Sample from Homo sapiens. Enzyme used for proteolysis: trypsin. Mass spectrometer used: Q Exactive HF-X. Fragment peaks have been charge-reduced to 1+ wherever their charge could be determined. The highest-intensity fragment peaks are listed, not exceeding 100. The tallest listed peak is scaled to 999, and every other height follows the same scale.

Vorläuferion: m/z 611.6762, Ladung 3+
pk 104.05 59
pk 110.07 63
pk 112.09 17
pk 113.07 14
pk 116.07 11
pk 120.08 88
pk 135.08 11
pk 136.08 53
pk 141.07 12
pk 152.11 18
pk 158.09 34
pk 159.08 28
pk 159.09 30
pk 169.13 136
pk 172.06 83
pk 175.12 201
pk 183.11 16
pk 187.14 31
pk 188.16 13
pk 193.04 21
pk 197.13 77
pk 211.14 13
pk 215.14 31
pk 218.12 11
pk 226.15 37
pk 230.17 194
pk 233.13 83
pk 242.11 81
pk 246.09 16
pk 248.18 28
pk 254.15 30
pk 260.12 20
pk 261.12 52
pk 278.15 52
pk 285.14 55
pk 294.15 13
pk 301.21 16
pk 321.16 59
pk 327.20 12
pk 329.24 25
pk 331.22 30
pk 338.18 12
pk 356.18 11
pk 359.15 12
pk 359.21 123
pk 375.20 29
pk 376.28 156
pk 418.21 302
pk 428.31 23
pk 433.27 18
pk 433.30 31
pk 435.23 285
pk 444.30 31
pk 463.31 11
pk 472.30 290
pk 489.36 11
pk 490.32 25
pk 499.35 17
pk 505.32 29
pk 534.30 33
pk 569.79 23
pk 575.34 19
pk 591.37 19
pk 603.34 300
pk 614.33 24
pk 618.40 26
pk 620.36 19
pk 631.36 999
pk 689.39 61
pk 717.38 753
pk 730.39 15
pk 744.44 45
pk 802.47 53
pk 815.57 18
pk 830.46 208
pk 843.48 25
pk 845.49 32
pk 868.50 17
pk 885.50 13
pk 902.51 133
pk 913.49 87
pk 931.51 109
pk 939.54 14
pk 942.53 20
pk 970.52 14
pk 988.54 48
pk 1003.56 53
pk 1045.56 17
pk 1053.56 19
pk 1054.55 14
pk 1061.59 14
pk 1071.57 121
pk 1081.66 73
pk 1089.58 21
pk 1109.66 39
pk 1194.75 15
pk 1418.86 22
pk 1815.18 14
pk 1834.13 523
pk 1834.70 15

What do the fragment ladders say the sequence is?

The precursor is at m/z 611.6762, its charge is 3+, and its neutral mass is 1832.007 Da.

y ions: C-terminus first, starting mass water plus a proton (19.018):
y1 175.12: +156.10 = R
y2 338.18: +163.06 = Y
y3 435.23: +97.05 = P
y4 534.30: +99.07 = V
y5 631.36: +97.06 = P
y6 744.44: +113.08 = L/I
y7 845.49: +101.05 = T
y8 902.51: +57.02 = G
y9 1003.56: +101.05 = T
Difference between MH+ and the last y ion: 829.45 = a gap of unknown composition

b series from the N-terminal end, starting value H+ (1.007):
b1 359.21: +358.20 = E with the terminal +229.16
b2 472.30: +113.09 = L/I
b3 603.34: +131.04 = M
b4 717.38: +114.04 = N
b5 830.46: +113.08 = L/I
b6 931.51: +101.05 = T
b7 988.54: +57.03 = G
b8 1089.58: +101.04 = T

The matching peptide is [TMT6plex]-ELMNLTGTIPVPYR; 1832.007 Da is its calculated mass. The masses do not tell L from I, so that choice is not read from the ladders.

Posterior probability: 0.99
Labelled peaks:
  104.05 imm(M)
  112.09 imm(R-NH3)
  136.08 imm(Y)
  141.07 internal TG-H2O
  158.09 y1-NH3
  159.08 internal TG
  169.13 internal PV-CO
  175.12 y1
  187.14 internal LT-CO
  197.13 internal PV
  211.14 internal IP
  215.14 internal LT
  218.12 y3(2+)
  230.17 intact tag
  233.13 internal PY-CO
  242.11 internal TGT-H2O
  246.09 internal MN
  260.12 internal TGT
  261.12 internal PY
  321.16 y2-NH3
  331.22 a1
  338.18 y2
  359.21 b1
  418.21 y3-NH3
  435.23 y3
  444.30 a2
  472.30 b2
  534.30 y4
  575.34 a3
  603.34 b3
  614.33 y5-NH3
  631.36 y5
  689.39 a4
  717.38 b4
  744.44 y6
  802.47 a5
  830.46 b5
  845.49 y7
  902.51 y8
  913.49 b6-H2O
  931.51 b6
  970.52 b7-H2O
  988.54 b7
  1003.56 y9
  1061.59 a8
  1071.57 b8-H2O
  1089.58 b8